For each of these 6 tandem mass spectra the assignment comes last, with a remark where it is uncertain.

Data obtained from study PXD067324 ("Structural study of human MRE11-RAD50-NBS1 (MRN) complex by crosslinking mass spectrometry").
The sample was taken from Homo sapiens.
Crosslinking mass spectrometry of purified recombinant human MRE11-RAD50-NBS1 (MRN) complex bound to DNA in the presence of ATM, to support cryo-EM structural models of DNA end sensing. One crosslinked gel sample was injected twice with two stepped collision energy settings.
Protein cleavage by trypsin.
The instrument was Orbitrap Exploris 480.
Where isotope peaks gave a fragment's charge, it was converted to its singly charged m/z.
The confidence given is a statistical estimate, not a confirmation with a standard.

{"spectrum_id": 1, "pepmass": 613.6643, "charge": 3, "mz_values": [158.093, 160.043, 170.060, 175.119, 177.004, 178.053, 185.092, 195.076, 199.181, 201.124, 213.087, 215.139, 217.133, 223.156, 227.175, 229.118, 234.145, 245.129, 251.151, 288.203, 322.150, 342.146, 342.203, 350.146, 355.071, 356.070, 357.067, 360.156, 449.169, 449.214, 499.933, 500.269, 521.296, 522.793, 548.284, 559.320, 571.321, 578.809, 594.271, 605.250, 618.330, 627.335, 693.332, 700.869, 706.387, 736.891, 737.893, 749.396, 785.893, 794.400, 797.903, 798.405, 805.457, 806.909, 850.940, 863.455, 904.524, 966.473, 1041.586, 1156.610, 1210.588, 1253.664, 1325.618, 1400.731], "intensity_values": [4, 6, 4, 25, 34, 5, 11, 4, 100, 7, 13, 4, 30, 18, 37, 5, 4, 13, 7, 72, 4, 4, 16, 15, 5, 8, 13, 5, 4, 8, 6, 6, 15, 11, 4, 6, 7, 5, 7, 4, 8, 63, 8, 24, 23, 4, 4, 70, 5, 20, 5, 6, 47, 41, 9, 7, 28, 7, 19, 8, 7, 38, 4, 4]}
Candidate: LLDPFPDHVVFK[+27.9949]DLR [favoured]
Precursor neutral mass: 1837.971 Da
Annotation: 158.093 [y1-NH3]; 175.119 [y1]; 185.092 [internal-DP-CO]; 199.181 [a2]; 201.124 [internal-LD-CO]; 213.087 [internal-DP]; 217.133 [internal-PF-CO]; 227.175 [b2]; 229.118 [internal-LD]; 245.129 [internal-PF]; 288.203 [y2]; 342.203 [b3]; 350.146 [internal-PDH]; 360.156 [internal-DPF]; 449.214 [internal-PDHV]; 499.933 [y12(3+)]; 500.269 [y12(3+)+i]; 521.296 [y8(2+)]; 548.284 [internal-PDHVV]; 559.320 [y4]; 578.809 [y9(2+)]; 594.271 [internal-PFPDH]; 618.330 [y10-H2O(2+)]; 627.335 [y10(2+)]; 693.332 [internal-PFPDHV]; 700.869 [y11(2+)]; 706.387 [y5]; 749.396 [y12(2+)]; 797.903 [y13-H2O(2+)]; 798.405 [b7]; 805.457 [y6]; 806.909 [y13(2+)]; 863.455 [y14(2+)]; 904.524 [y7]; 1041.586 [y8]; 1156.610 [y9]; 1253.664 [y10]; 1400.731 [y11]

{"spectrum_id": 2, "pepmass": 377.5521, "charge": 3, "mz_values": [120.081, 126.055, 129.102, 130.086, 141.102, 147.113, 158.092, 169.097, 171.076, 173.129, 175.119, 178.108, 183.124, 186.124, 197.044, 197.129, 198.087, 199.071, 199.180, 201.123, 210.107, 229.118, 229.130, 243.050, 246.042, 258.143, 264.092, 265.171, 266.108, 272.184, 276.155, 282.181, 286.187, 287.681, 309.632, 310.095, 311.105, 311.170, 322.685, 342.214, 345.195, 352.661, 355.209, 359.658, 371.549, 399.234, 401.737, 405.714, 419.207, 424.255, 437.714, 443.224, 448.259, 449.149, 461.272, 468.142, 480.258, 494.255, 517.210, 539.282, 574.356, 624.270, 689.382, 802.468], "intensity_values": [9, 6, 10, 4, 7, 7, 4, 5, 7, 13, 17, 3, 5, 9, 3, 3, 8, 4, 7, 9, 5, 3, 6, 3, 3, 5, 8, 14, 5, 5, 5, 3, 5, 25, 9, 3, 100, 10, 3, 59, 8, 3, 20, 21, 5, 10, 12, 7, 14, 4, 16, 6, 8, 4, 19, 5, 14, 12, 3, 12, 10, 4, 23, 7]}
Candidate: QSIIDLK[+57.0215]EK [favoured]
Precursor neutral mass: 1129.634 Da
Annotation: 129.102 [y1-H2O]; 130.086 [y1-NH3]; 147.113 [y1]; 198.087 [b2-H2O]; 199.071 [b2-NH3]; 258.143 [y2-H2O]; 276.155 [y2]; 287.681 [y4(2+)]; 311.170 [b3-H2O]; 345.195 [y5(2+)]; 371.549 [p-H2O(3+)]; 401.737 [y6(2+)]; 424.255 [b4-H2O]; 461.272 [y3]; 539.282 [b5-H2O]; 574.356 [y4]; 689.382 [y5]; 802.468 [y6]

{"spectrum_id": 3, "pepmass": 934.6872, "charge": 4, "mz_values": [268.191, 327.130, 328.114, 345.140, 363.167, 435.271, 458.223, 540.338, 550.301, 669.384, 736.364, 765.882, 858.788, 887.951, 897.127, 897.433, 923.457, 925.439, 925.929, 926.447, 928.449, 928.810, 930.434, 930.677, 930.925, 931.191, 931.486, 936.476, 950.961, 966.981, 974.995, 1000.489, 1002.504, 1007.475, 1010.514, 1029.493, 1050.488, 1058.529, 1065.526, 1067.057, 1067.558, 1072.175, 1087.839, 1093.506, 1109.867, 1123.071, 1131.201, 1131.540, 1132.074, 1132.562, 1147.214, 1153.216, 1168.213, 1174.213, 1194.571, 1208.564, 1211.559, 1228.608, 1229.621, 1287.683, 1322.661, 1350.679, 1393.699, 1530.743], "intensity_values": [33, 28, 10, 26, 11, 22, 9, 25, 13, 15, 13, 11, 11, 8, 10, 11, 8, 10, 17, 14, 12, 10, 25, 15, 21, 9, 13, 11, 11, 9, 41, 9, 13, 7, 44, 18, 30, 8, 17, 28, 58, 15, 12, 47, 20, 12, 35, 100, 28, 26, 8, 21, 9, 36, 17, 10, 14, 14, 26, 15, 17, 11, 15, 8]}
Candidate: NTELEEW[+31.9898]LRQEM[+15.9949]EVQNQHAKEESLADDLFR [favoured]
Precursor neutral mass: 3734.720 Da
Annotation: 327.130 [b3-H2O]; 328.114 [b3-NH3]; 345.140 [b3]; 435.271 [y3]; 458.223 [b4]; 550.301 [y4]; 736.364 [y6]; 765.882 [y13(2+)]; 930.434 [p-NH3(4+)]; 936.476 [y8]; 950.961 [y16(2+)]; 1000.489 [y17(2+)]; 1007.475 [y24(3+)]; 1050.488 [y25(3+)]; 1065.526 [y9]; 1093.506 [y26(3+)]; 1131.201 [y27(3+)]; 1131.540 [y27(3+)+i]; 1174.213 [y28(3+)]; 1194.571 [y10]; 1322.661 [y11]; 1393.699 [y12]; 1530.743 [y13]

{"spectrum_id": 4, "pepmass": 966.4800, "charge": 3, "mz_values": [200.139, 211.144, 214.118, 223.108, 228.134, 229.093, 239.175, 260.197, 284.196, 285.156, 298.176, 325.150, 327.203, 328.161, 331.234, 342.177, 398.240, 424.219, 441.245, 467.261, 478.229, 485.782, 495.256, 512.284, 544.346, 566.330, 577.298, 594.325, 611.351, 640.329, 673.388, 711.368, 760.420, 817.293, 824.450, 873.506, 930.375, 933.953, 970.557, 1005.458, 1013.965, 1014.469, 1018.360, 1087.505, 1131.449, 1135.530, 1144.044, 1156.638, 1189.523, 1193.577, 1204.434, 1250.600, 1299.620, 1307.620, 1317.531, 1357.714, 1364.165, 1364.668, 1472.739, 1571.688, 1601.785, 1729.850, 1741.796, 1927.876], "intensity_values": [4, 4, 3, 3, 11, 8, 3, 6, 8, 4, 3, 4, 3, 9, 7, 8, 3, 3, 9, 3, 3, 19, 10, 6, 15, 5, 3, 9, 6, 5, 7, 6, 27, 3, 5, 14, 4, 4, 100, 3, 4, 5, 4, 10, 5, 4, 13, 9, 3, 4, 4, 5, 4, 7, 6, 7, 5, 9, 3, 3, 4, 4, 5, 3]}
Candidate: AVLNNVIFC[+57.0215]HQEDSNWPLSEGK[+27.9949]ALK [probable]
Molecular formula: C128H197N35O40S
Calculated monoisotopic mass: 2896.4178 Da
Precursor neutral mass: 2896.418 Da
Annotation: 200.139 [internal-LN-CO]; 211.144 [internal-PL]; 214.118 [internal-NV]; 228.134 [internal-LN]; 229.093 [internal-NN]; 260.197 [y2]; 284.196 [b3]; 285.156 [internal-GK[+27.9949]A]; 298.176 [internal-PLS]; 327.203 [internal-VLN]; 328.161 [internal-NNV]; 331.234 [y3]; 342.177 [internal-LNN]; 398.240 [b4]; 441.245 [internal-VLNN]; 485.782 [y9(2+)]; 495.256 [b5-NH3]; 512.284 [b5]; 544.346 [y5]; 594.325 [b6-NH3]; 611.351 [b6]; 640.329 [internal-PLSEGK[+27.9949]]; 673.388 [y6]; 760.420 [y7]; 873.506 [y8]; 933.953 [y16(2+)]; 970.557 [y9]; 1005.458 [y17-NH3(2+)]; 1013.965 [y17(2+)]; 1014.469 [y17(2+)+i]; 1087.505 [y18(2+)]; 1135.530 [y19-NH3(2+)]; 1144.044 [y19(2+)]; 1156.638 [y10]; 1193.577 [y20(2+)]; 1250.600 [y21(2+)]; 1307.620 [y22(2+)]; 1357.714 [y12]; 1364.165 [y23(2+)]; 1364.668 [y23(2+)+i]; 1472.739 [y13]; 1601.785 [y14]; 1729.850 [y15]; 1741.796 [b15]; 1927.876 [b16]

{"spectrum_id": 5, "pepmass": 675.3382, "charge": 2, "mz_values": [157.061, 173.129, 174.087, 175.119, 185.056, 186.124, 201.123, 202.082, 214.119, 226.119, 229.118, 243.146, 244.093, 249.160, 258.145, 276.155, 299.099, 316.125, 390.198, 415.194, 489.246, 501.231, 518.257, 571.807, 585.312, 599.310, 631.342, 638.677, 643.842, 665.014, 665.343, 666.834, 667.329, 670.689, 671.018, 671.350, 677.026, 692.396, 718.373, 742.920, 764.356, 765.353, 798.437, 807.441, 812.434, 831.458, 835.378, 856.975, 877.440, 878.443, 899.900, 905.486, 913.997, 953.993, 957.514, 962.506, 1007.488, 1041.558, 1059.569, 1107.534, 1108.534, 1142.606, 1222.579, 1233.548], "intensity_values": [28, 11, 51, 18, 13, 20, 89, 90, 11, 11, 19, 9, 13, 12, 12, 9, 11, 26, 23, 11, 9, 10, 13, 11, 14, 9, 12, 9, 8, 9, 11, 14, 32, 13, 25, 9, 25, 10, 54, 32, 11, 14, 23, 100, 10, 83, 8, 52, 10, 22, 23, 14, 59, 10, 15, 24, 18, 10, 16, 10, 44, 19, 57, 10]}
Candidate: KNTELEEW[+31.9898]LR [uncertain]
Precursor neutral mass: 1348.662 Da
Annotation: 175.119 [y1]; 226.119 [b2-NH3]; 243.146 [b2]; 489.246 [y3-NH3]; 666.834 [p-NH3(2+)]; 764.356 [y5]; 877.440 [y6]; 1107.534 [y8]

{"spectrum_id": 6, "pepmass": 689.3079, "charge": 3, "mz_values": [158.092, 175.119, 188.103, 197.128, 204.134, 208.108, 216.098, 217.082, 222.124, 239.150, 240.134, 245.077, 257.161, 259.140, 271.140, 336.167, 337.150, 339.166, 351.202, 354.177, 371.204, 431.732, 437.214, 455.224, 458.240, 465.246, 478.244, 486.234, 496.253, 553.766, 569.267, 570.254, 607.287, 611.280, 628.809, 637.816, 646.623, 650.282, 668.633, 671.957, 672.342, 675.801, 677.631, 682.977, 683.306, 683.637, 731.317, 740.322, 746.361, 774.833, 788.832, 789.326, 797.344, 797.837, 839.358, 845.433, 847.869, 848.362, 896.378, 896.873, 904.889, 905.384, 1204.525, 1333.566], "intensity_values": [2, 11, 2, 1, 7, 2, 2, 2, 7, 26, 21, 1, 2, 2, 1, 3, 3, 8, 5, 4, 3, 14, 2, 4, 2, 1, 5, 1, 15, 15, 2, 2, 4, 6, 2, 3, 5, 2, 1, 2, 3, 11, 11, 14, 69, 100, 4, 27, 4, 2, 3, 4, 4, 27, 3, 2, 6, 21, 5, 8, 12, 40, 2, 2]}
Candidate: QKNTN[+0.9840]EEDDEVREAMTR [secure]
Molecular formula: C80H132N26O36S
Calculated monoisotopic mass: 2064.9018 Da
Precursor neutral mass: 2064.902 Da
Annotation: 158.092 [y1-NH3]; 175.119 [y1]; 188.103 [internal-NT-CO]; 216.098 [internal-NT]; 217.082 [internal-TN[+0.9840]]; 239.150 [b2-H2O]; 240.134 [b2-NH3]; 245.077 [internal-N[+0.9840]E]; 257.161 [b2]; 259.140 [y2-NH3]; 354.177 [b3-NH3]; 371.204 [b3]; 431.732 [y7(2+)]; 455.224 [b4-NH3]; 478.244 [y4]; 496.253 [y8(2+)]; 553.766 [y9(2+)]; 569.267 [b5-H2O]; 570.254 [b5-NH3]; 607.287 [y5]; 611.280 [y10(2+)]; 646.623 [y16(3+)]; 675.801 [y11(2+)]; 683.306 [p-H2O(3+)]; 683.637 [p-NH3(3+)]; 731.317 [y12-H2O(2+)]; 740.322 [y12(2+)]; 746.361 [y6-NH3]; 788.832 [y13-H2O(2+)]; 789.326 [y13-NH3(2+)]; 797.837 [y13(2+)]; 839.358 [y14-H2O(2+)]; 845.433 [y7-NH3]; 848.362 [y14(2+)]; 896.378 [y15-H2O(2+)]; 896.873 [y15-NH3(2+)]; 905.384 [y15(2+)]; 1204.525 [y10-NH3]; 1333.566 [y11-NH3]